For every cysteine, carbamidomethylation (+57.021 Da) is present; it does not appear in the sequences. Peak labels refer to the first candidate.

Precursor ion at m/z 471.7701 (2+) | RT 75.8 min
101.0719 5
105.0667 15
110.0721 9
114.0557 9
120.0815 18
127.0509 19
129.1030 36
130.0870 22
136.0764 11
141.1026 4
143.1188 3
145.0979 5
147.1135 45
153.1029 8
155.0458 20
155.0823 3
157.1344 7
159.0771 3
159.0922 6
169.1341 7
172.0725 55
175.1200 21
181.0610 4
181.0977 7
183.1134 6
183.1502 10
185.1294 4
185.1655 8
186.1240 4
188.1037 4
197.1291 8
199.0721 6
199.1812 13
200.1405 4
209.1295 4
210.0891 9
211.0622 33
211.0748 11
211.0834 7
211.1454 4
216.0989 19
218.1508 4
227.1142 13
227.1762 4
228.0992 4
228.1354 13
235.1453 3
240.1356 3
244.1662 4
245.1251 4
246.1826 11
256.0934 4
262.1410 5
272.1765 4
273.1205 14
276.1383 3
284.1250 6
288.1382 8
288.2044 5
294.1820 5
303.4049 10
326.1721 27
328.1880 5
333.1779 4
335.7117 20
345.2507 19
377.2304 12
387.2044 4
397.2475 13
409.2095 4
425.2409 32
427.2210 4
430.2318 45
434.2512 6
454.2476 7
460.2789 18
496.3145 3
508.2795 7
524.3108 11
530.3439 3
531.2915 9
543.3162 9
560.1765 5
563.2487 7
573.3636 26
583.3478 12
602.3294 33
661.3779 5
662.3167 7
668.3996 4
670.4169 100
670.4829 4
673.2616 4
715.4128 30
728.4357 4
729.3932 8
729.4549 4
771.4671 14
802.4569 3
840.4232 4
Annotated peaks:
y1	147.1135
y2	246.1826
y3	345.2507
y4	460.2789
y5	573.3636
y6	670.4169
y6^2	335.7117
y7	771.4671
b2	172.0725
b3	273.1205
y1-18	129.1030
y1-17	130.0870
y7-18^2	377.2304
y8-18^2	434.2512
b2-17	155.0458
b3-17	256.0934
a3	245.1251
int(PLD)	326.1721
int(LDV)	328.1880
int(PLDV)	425.2409
int(TPLD)	427.2210
int(PLDVV)	524.3108
Top candidate: GNTPLDVVK (0.99)
Elemental formula: C41H71N11O14
Theoretical neutral mass: 941.5182 Da
Intensity explained: 44%
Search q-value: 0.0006
Source protein: Citrate transport protein (sea, Q7KSQ0)
Measured neutral mass: 941.526 Da
Termini: one end was not made by the enzyme

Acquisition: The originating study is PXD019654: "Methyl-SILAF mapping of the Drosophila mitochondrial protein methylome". Sample source (organism): Drosophila melanogaster. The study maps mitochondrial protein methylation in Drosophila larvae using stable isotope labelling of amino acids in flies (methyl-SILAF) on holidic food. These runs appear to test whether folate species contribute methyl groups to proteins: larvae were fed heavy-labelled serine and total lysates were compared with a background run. Digestion protease: trypsin. Spectra were acquired by HCD fragmentation.